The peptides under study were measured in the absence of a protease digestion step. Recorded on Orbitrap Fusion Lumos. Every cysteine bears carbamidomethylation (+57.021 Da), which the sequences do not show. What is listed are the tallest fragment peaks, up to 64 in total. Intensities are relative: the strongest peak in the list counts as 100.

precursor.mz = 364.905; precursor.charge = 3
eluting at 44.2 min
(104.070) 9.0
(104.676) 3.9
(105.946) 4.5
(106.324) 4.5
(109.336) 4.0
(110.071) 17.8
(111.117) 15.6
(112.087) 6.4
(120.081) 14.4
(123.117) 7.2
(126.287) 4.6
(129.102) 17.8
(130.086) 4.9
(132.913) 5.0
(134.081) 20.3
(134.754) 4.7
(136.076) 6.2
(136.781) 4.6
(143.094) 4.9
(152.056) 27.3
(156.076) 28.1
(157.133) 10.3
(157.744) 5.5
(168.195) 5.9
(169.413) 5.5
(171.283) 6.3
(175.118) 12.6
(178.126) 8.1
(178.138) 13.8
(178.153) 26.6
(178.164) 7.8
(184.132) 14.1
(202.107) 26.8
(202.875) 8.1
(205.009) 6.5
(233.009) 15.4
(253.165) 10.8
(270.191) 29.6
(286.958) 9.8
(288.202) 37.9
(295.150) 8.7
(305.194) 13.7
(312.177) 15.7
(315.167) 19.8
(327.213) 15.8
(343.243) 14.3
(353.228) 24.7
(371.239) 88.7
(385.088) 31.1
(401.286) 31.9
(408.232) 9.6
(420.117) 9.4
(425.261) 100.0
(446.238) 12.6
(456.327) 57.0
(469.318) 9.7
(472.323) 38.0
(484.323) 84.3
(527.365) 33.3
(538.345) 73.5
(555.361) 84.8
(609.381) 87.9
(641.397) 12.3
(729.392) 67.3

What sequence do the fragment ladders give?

Precursor: m/z 364.905; charge: 3+; neutral mass: 1091.693 Da.

Beginning at water plus a proton (19.018), read the y ions from the C-terminus:
y1 156.076: +137.058 = H
y2 312.177: +156.101 = R
y3 425.261: +113.084 = L/I
y4 538.345: +113.084 = L/I
y5 609.381: +71.036 = A
Between the last y ion and the whole peptide (MH+): 483.32 = a gap that this step does not resolve

Here is the b series, read from the N-terminus and starting from a proton (1.007):
b2 270.191: +269.184 = a gap (could be L/I + R, in either order)
b3 371.239: +101.048 = T
b4 484.323: +113.084 = L/I
b5 555.361: +71.038 = A

The steps fix [269.184 Da]TLALLRH, where a mass stands for residues that they leave open. Each L may be isoleucine.

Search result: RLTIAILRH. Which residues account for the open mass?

RL weighs 269.185, for the gap of 269.184.
Whole peptide: calculated 1091.693 Da, measured 1091.693.

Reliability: near certain
Peak annotations: 425.26 y3, 371.24 b3, 609.38 y5, 555.36 b5, 484.32 b4, 538.35 y4, 456.33 a4, 527.37 a5, 270.19 b2, 156.08 y1, 353.23 b3-H2O, 110.07 H immonium, 312.18 y2, 343.24 a3, 305.19 y5++, 253.17 b2-NH3, 469.32 b8++, 408.23 y3-NH3, 295.15 y2-NH3, 112.09 R-NH3 immonium